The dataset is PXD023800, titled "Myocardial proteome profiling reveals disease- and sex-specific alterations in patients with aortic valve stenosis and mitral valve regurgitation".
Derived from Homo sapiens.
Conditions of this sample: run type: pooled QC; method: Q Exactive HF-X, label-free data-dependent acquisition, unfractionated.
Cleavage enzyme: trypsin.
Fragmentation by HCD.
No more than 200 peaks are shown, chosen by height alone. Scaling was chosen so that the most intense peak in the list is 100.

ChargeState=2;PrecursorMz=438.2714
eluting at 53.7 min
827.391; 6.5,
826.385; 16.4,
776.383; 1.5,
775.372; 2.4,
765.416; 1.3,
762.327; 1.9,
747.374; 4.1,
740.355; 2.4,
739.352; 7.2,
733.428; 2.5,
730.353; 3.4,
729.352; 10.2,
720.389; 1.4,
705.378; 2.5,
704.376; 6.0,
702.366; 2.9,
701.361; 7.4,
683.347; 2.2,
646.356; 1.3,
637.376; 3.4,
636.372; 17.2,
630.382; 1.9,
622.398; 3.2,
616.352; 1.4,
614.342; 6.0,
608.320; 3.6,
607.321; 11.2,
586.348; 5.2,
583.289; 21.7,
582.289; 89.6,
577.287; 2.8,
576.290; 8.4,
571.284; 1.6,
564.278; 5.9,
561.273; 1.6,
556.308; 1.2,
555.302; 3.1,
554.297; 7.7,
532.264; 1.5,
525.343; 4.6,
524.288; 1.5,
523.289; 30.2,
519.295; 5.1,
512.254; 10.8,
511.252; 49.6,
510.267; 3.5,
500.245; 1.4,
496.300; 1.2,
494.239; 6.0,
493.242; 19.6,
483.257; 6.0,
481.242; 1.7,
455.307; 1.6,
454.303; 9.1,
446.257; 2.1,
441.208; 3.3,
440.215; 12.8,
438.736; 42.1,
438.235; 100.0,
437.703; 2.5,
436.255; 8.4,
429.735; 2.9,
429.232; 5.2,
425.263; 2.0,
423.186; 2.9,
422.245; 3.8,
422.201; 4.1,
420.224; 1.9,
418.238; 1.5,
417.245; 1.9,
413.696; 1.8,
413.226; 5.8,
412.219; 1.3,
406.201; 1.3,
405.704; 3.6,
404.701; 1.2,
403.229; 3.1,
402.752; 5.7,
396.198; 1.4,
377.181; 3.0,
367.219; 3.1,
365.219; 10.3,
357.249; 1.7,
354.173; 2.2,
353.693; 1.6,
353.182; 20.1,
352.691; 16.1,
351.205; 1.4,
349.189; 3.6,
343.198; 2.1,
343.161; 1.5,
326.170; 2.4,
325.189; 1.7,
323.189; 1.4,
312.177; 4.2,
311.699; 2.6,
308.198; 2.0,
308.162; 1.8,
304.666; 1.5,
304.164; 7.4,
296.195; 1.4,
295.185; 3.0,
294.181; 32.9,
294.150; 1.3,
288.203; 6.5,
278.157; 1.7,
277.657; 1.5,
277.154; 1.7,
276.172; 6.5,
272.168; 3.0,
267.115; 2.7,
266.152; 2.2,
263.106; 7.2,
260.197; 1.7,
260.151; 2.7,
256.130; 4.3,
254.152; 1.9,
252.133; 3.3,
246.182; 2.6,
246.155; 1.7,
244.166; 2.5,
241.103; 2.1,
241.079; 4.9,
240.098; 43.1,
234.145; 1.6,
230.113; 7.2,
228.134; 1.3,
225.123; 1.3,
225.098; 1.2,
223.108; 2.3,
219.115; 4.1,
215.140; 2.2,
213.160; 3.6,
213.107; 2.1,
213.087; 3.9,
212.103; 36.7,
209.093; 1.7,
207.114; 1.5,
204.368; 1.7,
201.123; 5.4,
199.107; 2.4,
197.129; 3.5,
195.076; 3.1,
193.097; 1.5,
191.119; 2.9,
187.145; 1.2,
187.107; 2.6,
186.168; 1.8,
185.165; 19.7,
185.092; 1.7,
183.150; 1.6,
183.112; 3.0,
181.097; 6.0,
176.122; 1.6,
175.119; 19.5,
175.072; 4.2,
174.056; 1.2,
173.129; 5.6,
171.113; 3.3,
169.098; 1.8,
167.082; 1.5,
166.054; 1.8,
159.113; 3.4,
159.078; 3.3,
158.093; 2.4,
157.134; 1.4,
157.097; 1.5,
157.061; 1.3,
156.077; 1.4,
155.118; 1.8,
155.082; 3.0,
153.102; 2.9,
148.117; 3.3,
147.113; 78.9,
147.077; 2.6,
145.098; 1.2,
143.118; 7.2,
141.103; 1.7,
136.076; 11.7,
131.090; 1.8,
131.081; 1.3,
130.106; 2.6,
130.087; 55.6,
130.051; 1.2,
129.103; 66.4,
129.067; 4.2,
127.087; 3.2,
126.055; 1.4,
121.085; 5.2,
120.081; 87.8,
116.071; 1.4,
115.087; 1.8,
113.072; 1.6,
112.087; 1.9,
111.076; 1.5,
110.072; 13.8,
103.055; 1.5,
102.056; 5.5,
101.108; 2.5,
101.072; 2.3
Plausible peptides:
1. AVT(-h2o)PAPPIK	85%
Calculated mass: 874.5276 Da
Precursor error: +0.7 ppm
Share of listed intensity explained: 18%
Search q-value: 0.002
From protein: NADH dehydrogenase [ubiquinone] 1 alpha subcomplex subunit 7 (NDUFA7, O95182)
Protein positions: 94-102
Measured neutral mass: 874.528 Da
Identified fragments: y1 = 147.113, y2 = 260.197, y3 = 357.249, y4 = 454.303, y5 = 525.343, y6 = 622.398, y6 2+ = 311.699, y8 2+ = 402.752, b2 = 171.113, b3 = 254.152, b4 = 351.205, b5 = 422.245, b6 = 519.295, b7 = 616.352, y1-H2O = 129.103, y1-NH3 = 130.087, b2-H2O = 153.102, a2 = 143.118, imm(K) = 101.108, y1-H2O iso1 = 130.106, y1-NH3 iso1 = 131.090, y1 iso1 = 148.117, y4 iso1 = 455.307